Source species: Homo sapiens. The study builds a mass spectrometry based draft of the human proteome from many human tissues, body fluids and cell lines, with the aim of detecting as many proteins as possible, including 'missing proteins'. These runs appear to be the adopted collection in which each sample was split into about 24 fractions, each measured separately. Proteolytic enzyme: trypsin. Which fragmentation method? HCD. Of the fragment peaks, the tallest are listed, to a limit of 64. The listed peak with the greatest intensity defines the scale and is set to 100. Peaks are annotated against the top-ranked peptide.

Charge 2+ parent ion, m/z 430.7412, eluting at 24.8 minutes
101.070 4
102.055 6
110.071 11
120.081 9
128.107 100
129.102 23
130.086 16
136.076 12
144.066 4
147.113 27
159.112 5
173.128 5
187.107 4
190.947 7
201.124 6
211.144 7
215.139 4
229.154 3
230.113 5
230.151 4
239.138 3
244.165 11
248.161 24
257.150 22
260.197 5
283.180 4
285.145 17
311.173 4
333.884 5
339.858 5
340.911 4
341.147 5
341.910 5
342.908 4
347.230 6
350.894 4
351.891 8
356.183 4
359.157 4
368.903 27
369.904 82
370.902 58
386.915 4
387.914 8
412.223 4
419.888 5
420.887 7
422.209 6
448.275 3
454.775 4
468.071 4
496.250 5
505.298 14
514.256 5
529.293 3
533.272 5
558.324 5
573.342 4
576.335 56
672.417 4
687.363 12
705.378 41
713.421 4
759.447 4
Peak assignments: immonium E 102.055, a1 128.107, y1-H2O 129.102, y1-NH3 130.086, y1 147.113, internal-TV-CO 173.128, internal-TV 201.124, internal-AGT 230.113, y2-H2O 230.151, y2 248.161, a2 257.150, b2 285.145, y3 347.230, b3 356.183, internal-EAGT 359.157, y4 448.275, y5 505.298, b5 514.256, y6-H2O 558.324, y6 576.335, y7-H2O 687.363, y7 705.378
Best hit: [Acetyl]-LEAGTVTK [99%]
Modified residues: acetylation on the N-terminus
Matched intensity: 52%
Bonds covered: 7 of 7
Protein match: Arpin (ARPIN, Q7Z6K5)
Position in protein: 175-182
Neutral mass: 859.468 Da
Stretches of unproven order: none